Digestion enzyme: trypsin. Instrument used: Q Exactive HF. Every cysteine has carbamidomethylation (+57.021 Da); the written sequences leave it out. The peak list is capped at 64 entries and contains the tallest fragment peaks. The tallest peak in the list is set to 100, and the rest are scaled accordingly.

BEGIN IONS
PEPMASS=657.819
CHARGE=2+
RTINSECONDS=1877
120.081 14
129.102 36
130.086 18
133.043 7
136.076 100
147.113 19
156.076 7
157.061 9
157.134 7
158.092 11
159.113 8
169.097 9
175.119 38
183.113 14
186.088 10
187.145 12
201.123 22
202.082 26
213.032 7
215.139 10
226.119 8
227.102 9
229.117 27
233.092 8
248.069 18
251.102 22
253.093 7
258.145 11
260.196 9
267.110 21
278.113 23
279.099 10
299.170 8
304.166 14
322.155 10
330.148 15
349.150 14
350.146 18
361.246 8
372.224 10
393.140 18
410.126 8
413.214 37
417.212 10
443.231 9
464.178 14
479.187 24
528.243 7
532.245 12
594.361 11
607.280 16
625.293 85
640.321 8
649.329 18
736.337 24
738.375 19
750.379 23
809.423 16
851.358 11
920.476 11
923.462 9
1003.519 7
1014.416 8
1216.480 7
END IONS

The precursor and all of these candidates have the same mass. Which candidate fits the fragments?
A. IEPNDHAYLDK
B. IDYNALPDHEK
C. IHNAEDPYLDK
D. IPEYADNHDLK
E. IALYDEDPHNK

IDYNALPDHEK (B). Matching b and y ions: 1 for A, 8 for B, 2 for C, 2 for D and 1 for E.

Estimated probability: 99%
Explained peaks: {"136.076": "imm. Y", "625.293": "y5", "413.214": "y3", "129.102": "y1-H2O", "229.117": "b2", "479.187": "PDHE internal", "201.123": "a2", "147.113": "y1", "738.375": "y6", "393.140": "DYN internal", "350.146": "PDH internal", "130.086": "y1-NH3", "607.280": "y5-H2O", "809.423": "y7", "464.178": "DYNA internal", "349.150": "YNA internal", "258.145": "y2-H2O", "923.462": "y8", "299.170": "NAL internal", "528.243": "y4"}
Probable second peptide in the scan: VSDYDGFNQDR (2+, m/z 658.28): y1 175.119, y4 532.245, y6 736.337, y7 851.358, y10 1216.480